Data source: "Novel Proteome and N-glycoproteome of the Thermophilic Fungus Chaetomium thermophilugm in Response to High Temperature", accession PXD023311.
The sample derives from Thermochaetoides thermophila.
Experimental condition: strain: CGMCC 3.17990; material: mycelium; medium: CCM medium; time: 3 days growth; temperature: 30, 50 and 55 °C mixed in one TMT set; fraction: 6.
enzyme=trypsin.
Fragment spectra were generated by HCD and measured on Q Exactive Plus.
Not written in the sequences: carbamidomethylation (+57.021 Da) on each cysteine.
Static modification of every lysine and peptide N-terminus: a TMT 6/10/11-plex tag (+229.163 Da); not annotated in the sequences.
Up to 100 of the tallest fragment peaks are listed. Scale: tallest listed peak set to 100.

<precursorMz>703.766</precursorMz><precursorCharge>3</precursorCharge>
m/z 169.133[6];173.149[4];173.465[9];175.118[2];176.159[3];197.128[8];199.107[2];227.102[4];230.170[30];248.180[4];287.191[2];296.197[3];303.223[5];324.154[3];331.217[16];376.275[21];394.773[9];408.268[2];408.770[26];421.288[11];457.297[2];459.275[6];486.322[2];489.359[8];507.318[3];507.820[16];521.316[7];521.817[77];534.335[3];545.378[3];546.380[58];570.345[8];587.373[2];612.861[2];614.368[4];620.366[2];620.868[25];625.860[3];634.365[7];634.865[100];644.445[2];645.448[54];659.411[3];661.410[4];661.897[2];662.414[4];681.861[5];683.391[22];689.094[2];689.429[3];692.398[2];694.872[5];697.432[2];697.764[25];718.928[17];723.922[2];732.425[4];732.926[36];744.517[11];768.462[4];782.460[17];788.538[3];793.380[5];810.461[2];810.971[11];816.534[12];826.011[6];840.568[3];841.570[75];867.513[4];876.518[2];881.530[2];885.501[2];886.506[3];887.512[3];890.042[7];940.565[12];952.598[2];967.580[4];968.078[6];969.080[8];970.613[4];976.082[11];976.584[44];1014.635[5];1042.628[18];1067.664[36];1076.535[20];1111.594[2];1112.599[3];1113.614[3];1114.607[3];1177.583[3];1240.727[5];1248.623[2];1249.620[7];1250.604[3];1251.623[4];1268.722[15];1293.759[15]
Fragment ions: 376.275 (y1 +K), 489.359 (y2 +L), 546.380 (y3 +G), 645.448 (y4 +V), 744.517 (y5 +V), 841.570 (y6 +P), 421.288 (y6^2+), 970.613 (y7 +E), 1067.664 (y8 +P), 534.335 (y8^2+), 1293.759 (y10 +PE), 826.011 (y11^2+ +K), 890.042 (y12^2+ +Q), 331.217 (b1 +T), 459.275 (b2 +Q), 816.534 (b3 +K), 408.770 (b3^2+), 457.297 (b4^2+ +P), 1042.628 (b5 +E), 521.817 (b5^2+), 570.345 (b6^2+ +P), 1268.722 (b7 +E), 634.865 (b7^2+), 683.391 (b8^2+ +P), 732.926 (b9^2+ +V), 782.460 (b10^2+ +V), 810.971 (b11^2+ +G), 867.513 (b12^2+ +L), 952.598 (y7-H2O), 881.530 (y12-NH3^2+), 625.860 (b7-H2O^2+), 723.922 (b9-H2O^2+), 303.223 (a1), 788.538 (a3), 1014.635 (a5), 1240.727 (a7), 697.764 (parent-H2O^3+), 169.133 (int(PV-CO)), 197.128 (int(PV)), 199.107 (int(PE-CO)), 227.102 (int(PE)), 296.197 (int(PVV)), 324.154 (int(PEP)), 486.322 (int(QK)), 230.170 (whole tag)
Interpretation: TQKPEPEPVVGLK
Confidence: 99%
Lower-ranked matches: none
Modified residues: only the fixed ones; Chemical formula: C88[13C]12H168N19[15N]3O26; Calculated mass: 2108.2814 Da; Bonds covered: 12 of 12; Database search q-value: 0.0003; Organism: Chaetomium thermophilum; Neutral mass: 2108.276 Da; Order not shown by the fragments: none